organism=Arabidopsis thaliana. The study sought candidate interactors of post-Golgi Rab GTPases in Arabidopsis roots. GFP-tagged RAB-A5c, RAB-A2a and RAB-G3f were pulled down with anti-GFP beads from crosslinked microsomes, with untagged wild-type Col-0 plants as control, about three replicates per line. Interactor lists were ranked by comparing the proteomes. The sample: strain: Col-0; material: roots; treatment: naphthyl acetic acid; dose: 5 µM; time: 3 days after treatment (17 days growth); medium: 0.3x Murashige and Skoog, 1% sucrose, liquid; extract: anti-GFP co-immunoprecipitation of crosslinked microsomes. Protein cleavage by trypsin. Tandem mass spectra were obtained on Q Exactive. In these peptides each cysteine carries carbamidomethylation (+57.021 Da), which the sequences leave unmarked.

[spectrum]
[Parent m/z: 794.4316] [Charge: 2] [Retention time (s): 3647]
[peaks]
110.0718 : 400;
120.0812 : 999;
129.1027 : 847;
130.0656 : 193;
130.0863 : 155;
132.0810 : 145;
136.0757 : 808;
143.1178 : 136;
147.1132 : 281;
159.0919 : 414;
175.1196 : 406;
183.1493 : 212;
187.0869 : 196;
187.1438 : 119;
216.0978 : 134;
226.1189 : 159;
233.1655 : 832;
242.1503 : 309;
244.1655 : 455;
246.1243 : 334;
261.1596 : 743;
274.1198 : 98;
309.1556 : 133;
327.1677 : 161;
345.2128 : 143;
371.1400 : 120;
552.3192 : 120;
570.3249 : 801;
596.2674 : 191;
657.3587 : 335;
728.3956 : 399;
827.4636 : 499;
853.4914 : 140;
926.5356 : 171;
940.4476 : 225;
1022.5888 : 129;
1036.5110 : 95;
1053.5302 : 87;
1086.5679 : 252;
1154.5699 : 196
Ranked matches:
#1 FLLQCVVASPGATPK (99%)
Molecular formula: C72H118N18O20S; Error: -0.3 ppm; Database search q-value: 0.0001; Protein match: Vesicle-associated protein 1-2 (PVA12, Q9SHC8); Organism: Arabidopsis thaliana; Stretches of unproven order: F1-L2, L3-Q4, P10-A12
Ion assignments:
| m/z | ion |
|---|---|
| 147.11 | y1 |
| 244.17 | y2 |
| 345.21 | y3 |
| 570.32 | y6 |
| 657.36 | y7 |
| 728.40 | y8 |
| 827.46 | y9 |
| 926.54 | y10 |
| 1086.57 | y11 |
| 261.16 | b2 |
| 129.10 | y1-H2O |
| 130.09 | y1-NH3 |
| 552.32 | y6-H2O |
| 233.17 | a2 |
| 226.12 | PGA internal |
| 242.15 | LQ internal |
| 327.17 | PGAT internal |
| 120.08 | F immonium |